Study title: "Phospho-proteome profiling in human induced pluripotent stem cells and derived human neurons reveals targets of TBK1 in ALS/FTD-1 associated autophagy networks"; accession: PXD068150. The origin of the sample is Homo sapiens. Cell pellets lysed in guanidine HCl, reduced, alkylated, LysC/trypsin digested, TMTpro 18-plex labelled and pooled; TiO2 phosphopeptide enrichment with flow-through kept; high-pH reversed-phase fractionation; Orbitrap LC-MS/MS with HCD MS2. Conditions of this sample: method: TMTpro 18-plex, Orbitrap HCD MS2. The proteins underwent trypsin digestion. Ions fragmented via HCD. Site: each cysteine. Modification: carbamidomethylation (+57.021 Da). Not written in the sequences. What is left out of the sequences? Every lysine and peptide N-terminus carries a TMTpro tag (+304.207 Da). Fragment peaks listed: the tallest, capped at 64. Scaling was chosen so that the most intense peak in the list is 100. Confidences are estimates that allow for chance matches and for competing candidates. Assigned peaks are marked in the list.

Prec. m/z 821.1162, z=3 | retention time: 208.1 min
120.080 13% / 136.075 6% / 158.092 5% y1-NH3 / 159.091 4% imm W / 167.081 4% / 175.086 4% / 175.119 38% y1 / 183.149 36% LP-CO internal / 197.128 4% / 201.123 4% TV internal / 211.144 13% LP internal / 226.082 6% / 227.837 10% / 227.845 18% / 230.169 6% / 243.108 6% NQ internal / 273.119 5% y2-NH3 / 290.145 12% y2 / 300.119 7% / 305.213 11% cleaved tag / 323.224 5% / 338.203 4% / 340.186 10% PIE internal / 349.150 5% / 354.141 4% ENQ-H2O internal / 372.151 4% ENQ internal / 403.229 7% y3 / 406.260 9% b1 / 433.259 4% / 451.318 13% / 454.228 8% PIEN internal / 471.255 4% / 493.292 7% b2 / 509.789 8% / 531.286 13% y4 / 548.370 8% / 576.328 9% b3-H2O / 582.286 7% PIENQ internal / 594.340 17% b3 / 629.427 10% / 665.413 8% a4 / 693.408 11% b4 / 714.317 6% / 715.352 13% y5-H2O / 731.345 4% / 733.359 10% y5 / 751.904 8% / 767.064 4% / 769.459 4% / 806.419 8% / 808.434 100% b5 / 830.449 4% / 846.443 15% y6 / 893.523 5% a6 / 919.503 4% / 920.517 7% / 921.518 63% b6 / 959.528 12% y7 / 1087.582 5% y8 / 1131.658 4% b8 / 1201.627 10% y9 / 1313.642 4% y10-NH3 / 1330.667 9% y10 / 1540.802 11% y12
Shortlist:
1. TSTVDLPIENQLLW(+15.99)QIDR 90%
Molecular formula: C103[13C]7H178N26[15N]2O35 | Theoretical neutral mass: 2460.3185 Da | Mass error: +3.4 ppm | Explained intensity: 73% | Bonds covered: 16 of 17 | Neutral mass: 2460.327 Da